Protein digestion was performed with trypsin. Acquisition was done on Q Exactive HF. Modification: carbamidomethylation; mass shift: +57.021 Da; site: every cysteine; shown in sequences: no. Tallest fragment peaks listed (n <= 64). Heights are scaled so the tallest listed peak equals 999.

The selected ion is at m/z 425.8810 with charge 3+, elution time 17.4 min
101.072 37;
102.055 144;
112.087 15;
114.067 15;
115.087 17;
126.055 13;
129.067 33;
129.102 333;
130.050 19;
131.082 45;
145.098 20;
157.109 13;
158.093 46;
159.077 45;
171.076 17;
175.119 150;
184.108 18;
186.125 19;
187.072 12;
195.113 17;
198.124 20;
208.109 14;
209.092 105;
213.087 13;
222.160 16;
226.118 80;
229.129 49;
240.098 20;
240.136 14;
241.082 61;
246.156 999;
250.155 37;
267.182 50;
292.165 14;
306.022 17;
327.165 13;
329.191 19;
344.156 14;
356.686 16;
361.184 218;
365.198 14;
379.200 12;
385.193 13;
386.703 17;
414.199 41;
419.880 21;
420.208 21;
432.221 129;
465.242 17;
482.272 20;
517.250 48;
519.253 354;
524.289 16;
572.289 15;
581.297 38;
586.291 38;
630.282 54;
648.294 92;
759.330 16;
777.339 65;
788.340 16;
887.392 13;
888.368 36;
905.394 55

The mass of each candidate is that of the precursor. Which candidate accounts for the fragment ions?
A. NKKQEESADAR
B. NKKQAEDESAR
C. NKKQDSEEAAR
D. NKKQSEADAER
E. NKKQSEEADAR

A

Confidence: 99%
Fragment assignments: 101.072 [Imm-Q], 102.055 [Imm-E], 112.087 [Imm-R-NH3], 131.082 [internal SA-CO], 157.109 [y1-H2O], 158.093 [y1-NH3], 159.077 [internal SA], 175.119 [y1], 186.125 [b3++], 187.072 [internal AD], 226.118 [b2-NH3], 229.129 [y2-NH3], 246.156 [y2], 250.155 [b4++], 344.156 [y3-NH3], 361.184 [y3], 379.200 [b6++], 414.199 [b7-NH3++], 419.880 [p-H2O+++], 420.208 [p-NH3+++], 432.221 [y4], 482.272 [b4-NH3], 517.250 [y9++], 519.253 [y5], 572.289 [y10-H2O++], 581.297 [y10++], 630.282 [y6-H2O], 648.294 [y6], 759.330 [y7-H2O], 777.339 [y7], 887.392 [y8-H2O], 888.368 [y8-NH3], 905.394 [y8]